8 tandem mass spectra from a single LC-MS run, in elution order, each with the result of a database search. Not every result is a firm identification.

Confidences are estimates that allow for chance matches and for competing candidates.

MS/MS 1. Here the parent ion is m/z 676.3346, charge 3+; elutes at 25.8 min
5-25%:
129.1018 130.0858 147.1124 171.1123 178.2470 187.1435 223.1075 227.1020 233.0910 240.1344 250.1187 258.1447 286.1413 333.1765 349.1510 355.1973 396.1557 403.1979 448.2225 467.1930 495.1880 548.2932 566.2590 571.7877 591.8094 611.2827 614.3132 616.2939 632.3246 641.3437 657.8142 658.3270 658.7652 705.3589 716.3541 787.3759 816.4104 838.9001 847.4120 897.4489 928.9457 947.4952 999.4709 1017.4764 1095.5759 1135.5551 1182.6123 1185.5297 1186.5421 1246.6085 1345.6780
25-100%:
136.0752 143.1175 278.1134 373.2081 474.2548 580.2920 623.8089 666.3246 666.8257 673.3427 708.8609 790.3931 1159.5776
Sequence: GLYNYAVSPDGK(cam)GM(ox)KPEK
Assignment confidence: 55%
Other possibilities: GLYNYAVSPDGKGM(ox)K(cam)PEK [15%]
These differ only in where the modification sits.
Peaks accounted for (first sequence): y3 373.2081, Y immonium 136.0752, y11²⁺ 623.8089, y13²⁺ 708.8609, y10²⁺ 580.2920, int. YN 278.1134, y14²⁺ 790.3931, a2 143.1175, y10 1159.5776, y12²⁺ 673.3427, y8²⁺ 474.2548, y15²⁺ 847.4120, y11 1246.6085, y1 147.1124, y11-CH4SO²⁺ 591.8094, y8 947.4952, int. YN-CO 250.1187, y10-CH4SO 1095.5759, y11-CH4SO 1182.6123, int. NYA 349.1510, y1-H2O 129.1018, b2 171.1123, y10-CH4SO²⁺ 548.2932, y16²⁺ 928.9457, y6 705.3589, b4 448.2225, y12-CH4SO²⁺ 641.3437, y12 1345.6780, int. PE 227.1020, y15-NH3²⁺ 838.9001, b5 611.2827, y2-H2O 258.1447, y1-NH3 130.0858, y3-H2O 355.1973

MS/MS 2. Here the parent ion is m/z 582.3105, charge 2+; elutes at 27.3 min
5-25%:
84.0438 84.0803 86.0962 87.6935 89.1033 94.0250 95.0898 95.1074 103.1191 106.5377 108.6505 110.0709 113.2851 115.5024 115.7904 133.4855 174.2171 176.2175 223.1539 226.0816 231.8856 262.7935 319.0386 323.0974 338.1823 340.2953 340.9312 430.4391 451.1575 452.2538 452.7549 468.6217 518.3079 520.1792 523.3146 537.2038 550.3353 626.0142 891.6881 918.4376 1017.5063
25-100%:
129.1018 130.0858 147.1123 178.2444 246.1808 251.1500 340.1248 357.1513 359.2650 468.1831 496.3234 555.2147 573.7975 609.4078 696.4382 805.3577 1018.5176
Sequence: (pyro)-ENNQSIHIVK
Assignment confidence: 75%
Other possibilities: none
Peaks accounted for: y6 696.4382, y1 147.1123, y2 246.1808, y4 496.3234, b3 340.1248, b7 805.3577, p-NH3²⁺ 573.7975, y5 609.4078, y1-H2O 129.1018, y3 359.2650, int. NNQ 357.1513, y1-NH3 130.0858, b4 468.1831, int. IH 251.1500, b5 555.2147, b9 isotope 1018.5176, b5-H2O 537.2038, b8 918.4376, b2 226.0816, b3-NH3 323.0974, b9 1017.5063, b4-NH3 451.1575, int. SIH 338.1823, H immonium 110.0709, int. IH-CO 223.1539, K-NH3 immonium 84.0803, L/I immonium 86.0962, a1 84.0438

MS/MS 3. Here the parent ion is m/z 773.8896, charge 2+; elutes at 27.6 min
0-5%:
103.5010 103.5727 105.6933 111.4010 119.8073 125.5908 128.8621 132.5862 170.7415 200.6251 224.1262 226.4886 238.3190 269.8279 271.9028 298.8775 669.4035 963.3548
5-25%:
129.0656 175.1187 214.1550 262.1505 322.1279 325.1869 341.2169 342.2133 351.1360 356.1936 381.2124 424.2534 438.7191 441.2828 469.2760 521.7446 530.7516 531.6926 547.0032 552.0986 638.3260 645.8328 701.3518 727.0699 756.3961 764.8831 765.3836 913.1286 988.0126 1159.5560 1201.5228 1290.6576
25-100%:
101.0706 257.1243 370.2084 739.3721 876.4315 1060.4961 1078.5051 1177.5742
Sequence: GAQLVW(ox)HTNYVSR
Assignment confidence: 35%
Other possibilities: GAQIVW(ox)HTNYVSR [35%]
These differ only by I and L, which have the same mass.
Peaks accounted for (first sequence): y8 1078.5051, b3 257.1243, y7 876.4315, y8-H2O 1060.4961, y9 1177.5742, b4 370.2084, y6 739.3721, a2 101.0706, y8-H2O²⁺ 530.7516, b5 469.2760, p-NH3²⁺ 765.3836, y10 1290.6576, b2 129.0656, y5 638.3260, y10²⁺ 645.8328, y7²⁺ 438.7191, y1 175.1187, a4 342.2133, y9-H2O 1159.5560, y11-NH3²⁺ 701.3518, p-H2O²⁺ 764.8831, a5 441.2828, int. QLV 341.2169, y2 262.1505

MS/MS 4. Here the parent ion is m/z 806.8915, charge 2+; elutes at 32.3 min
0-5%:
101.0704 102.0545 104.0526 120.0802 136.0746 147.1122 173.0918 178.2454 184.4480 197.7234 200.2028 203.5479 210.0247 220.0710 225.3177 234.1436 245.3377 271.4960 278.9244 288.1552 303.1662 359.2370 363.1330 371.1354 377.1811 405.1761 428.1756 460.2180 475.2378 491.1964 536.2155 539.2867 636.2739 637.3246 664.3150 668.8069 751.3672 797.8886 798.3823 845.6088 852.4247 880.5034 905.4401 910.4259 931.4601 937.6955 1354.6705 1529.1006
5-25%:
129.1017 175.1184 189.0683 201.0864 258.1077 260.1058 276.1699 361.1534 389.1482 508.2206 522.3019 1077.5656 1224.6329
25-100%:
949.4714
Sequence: no reliable match

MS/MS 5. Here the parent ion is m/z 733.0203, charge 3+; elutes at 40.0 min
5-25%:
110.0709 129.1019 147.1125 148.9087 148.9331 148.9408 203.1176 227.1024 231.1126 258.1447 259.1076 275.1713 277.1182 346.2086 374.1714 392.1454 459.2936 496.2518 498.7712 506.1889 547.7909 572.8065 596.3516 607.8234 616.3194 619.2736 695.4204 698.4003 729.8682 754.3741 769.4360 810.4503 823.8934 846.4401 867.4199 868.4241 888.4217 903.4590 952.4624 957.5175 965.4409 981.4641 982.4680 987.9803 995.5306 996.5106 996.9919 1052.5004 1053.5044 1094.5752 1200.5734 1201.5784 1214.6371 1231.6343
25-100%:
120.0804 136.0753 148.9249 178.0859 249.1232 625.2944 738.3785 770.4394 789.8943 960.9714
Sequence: (ac)-YADNLAFEHHFDVHLAQK
Assignment confidence: 85%
Other possibilities: none
Formula: C101H141N27O29; Backbone bonds with an ion: 15 of 17; Order not fixed by the main ion series: Y1-A2, F7-E8
Peaks accounted for: a1 178.0859, a2 249.1232, y16²⁺ 960.9714, Y immonium 136.0753, y13²⁺ 789.8943, F immonium 120.0804, b2-H2O 259.1076, b2 277.1182, y3 346.2086, b3 392.1454, y9 1094.5752, y12²⁺ 754.3741, H immonium 110.0709, b5 619.2736, y6 695.4204, y8 957.5175, b4 506.1889, y14²⁺ 846.4401, y10²⁺ 616.3194, y5 596.3516, y15²⁺ 903.4590, y4 459.2936, y16-NH3²⁺ 952.4624, y2-NH3 258.1447, y1 147.1125, y17-NH3²⁺ 987.9803, y1-H2O 129.1019, y10 1231.6343, y9²⁺ 547.7909, y2 275.1713, y7 810.4503

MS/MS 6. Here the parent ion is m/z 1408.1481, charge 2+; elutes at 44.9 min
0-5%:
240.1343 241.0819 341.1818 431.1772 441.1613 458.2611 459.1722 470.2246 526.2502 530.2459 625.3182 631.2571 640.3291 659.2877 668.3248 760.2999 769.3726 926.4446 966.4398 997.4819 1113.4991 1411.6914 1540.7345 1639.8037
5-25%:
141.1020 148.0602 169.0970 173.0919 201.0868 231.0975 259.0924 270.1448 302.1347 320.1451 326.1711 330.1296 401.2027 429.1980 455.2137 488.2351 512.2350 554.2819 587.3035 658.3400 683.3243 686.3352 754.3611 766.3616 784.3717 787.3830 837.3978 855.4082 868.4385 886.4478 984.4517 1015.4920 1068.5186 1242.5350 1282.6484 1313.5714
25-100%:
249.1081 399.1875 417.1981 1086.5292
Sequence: AEEVKETVEAPVEEVETVEEEAPAAE selected as M+2
Assignment confidence: 90%
Other possibilities: none
Formula: C119H189N27O51; Backbone bonds with an ion: 13 of 25; Order not fixed by the main ion series: A1-E2, K5-E6, P11-V12, E16-A25
Peaks accounted for: b10 1086.5292, b3 330.1296, int. PVEE 455.2137, a6 658.3400, b9 1015.4920, b8 886.4478, int. PVEEV 554.2819, int. PVEEVE 683.3243, b2 201.0868, a3 302.1347, b7 787.3830, b10-H2O 1068.5186, b8-H2O 868.4385, b4 429.1980, b6 686.3352, int. PVE 326.1711, b12 1282.6484, a2 173.0919, y1 148.0602, a4 401.2027, b14 1540.7345, b7-H2O 769.3726, b6-H2O 668.3248, b9-H2O 997.4819, b13 1411.6914, int. APA 240.1343, int. VKET 458.2611, b17-H2O²⁺ 926.4446, int. EEEA 459.1722, b15 1639.8037

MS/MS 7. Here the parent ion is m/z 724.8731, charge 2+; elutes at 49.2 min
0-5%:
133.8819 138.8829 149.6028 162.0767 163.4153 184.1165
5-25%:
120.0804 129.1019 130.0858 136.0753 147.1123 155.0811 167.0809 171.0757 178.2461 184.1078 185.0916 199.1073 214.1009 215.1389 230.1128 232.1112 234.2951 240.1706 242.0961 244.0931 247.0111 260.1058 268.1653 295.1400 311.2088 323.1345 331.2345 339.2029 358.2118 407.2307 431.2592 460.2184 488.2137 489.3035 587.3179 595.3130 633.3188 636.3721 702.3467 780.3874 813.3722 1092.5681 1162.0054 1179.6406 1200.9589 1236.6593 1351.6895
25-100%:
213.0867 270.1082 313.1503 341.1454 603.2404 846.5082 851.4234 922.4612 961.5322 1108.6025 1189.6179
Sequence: PDGAFDPIFSAAIK
Assignment confidence: 99%
Other possibilities: none
Formula: C68H101N15O20; Backbone bonds with an ion: 10 of 13; Order not fixed by the main ion series: P7-I8, S10-A11, A12-I13
Peaks accounted for: y8 846.5082, b4 341.1454, b3 270.1082, y9 961.5322, b6 603.2404, b2 213.0867, y10 1108.6025, a4 313.1503, a2 185.0916, a5 460.2184, y13 1351.6895, int. PIFSAA 587.3179, y1 147.1123, y12 1236.6593, y6 636.3721, y5 489.3035, y1-H2O 129.1019, F immonium 120.0804, b5 488.2137, b4-H2O 323.1345, y11 1179.6406, y3 331.2345, b8 813.3722, int. DGA 244.0931, int. PIF 358.2118, int. SAA 230.1128, y1-NH3 130.0858

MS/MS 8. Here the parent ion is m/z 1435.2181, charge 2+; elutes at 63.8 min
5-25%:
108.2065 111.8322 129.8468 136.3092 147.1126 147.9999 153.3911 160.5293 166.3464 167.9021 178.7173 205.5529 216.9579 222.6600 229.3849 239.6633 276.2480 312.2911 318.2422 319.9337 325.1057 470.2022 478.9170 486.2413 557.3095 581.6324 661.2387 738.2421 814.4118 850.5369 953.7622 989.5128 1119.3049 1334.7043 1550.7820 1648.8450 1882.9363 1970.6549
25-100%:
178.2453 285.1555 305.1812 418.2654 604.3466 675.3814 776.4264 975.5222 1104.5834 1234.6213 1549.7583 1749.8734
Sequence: VANLGFTEGVMTVTDVMQAQTAWLSAK selected as M+1
Assignment confidence: 90%
Other possibilities: none
Formula: C126H202N32O40S2; Backbone bonds with an ion: 12 of 26; Order not fixed by the main ion series: V1-N3, L4-M11, T14-V16, M17-Q18, A19-Q20, S25-A26
Peaks accounted for: y14 1549.7583, y7 776.4264, b3 285.1555, y9 975.5222, y5 604.3466, y6 675.3814, y4 418.2654, y3 305.1812, y11 1234.6213, y16 1749.8734, y15 1648.8450, b8-H2O 814.4118, y1 147.1126

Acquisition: Taxonomy: Prevotella intermedia ATCC 25611 = DSM 20706. Cells lysed and fractionated; SDS-PAGE into 12 gel segments, in-gel trypsin digestion; Dionex UHPLC with Orbitrap Fusion Lumos, FAIMS, HCD/CID/ETD/EThcD. Recorded for this sample: strain: ATCC 25611. The digesting enzyme was trypsin. Instrument | Orbitrap Fusion Lumos.